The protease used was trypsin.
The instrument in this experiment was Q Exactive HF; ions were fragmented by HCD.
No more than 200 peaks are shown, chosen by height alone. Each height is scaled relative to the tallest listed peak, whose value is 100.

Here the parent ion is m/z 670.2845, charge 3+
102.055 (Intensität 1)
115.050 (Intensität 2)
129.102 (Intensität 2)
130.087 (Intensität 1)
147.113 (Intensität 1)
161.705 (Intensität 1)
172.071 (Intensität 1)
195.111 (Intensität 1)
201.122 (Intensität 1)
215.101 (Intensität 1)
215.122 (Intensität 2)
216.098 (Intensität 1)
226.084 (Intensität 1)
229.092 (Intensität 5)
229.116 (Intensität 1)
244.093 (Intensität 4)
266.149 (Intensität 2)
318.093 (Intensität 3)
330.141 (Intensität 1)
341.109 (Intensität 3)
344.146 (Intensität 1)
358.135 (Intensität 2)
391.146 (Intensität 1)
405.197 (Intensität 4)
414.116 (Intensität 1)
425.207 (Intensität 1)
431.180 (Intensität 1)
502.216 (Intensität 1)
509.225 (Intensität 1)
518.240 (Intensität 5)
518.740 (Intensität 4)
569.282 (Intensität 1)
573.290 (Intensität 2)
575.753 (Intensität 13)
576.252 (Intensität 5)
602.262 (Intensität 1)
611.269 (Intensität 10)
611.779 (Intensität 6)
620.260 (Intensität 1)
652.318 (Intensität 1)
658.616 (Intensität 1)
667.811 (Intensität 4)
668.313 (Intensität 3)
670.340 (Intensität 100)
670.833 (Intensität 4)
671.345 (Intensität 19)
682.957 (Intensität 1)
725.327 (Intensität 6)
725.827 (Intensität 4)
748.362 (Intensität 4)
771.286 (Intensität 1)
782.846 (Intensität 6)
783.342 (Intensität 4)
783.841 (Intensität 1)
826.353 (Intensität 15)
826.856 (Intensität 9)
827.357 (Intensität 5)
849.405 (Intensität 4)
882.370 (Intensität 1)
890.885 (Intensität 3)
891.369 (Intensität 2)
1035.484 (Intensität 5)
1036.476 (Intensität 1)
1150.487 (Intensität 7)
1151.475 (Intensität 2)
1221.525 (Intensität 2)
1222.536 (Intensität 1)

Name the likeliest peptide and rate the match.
{"GGNESDDLAN(deam)GETGGDRSEK": "confident"}

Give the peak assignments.
102.055 immonium E, 115.050 b2, 129.102 y1-H2O, 130.087 y1-NH3, 147.113 y1, 172.071 int(GN), 201.122 int(DL-CO), 216.098 int(TGG), 226.084 int(NE-H2O), 229.092 b3, 229.116 int(DL), 244.093 int(NE), 318.093 int(SDD), 330.141 a4, 341.109 b4-NH3, 344.146 int(DDL), 358.135 b4, 425.207 y8²⁺, 431.180 int(SDDL), 509.225 y10-H2O²⁺, 518.240 y10²⁺, 518.740 y10²⁺ iso1, 575.753 y11²⁺, 576.252 y11²⁺ iso1, 602.262 y12-H2O²⁺, 611.269 y12²⁺, 667.811 y13²⁺, 668.313 y13²⁺ iso1, 725.327 y14²⁺, 725.827 y14²⁺ iso1, 748.362 y7, 771.286 b8-NH3, 782.846 y15²⁺, 783.342 y15²⁺ iso1, 783.841 y15²⁺ iso2, 826.353 y16²⁺, 826.856 y16²⁺ iso1, 827.357 y16²⁺ iso2, 849.405 y8, 882.370 y17-NH3²⁺, 890.885 y17²⁺, 1035.484 y10, 1150.487 y11, 1221.525 y12, 1222.536 y12 iso1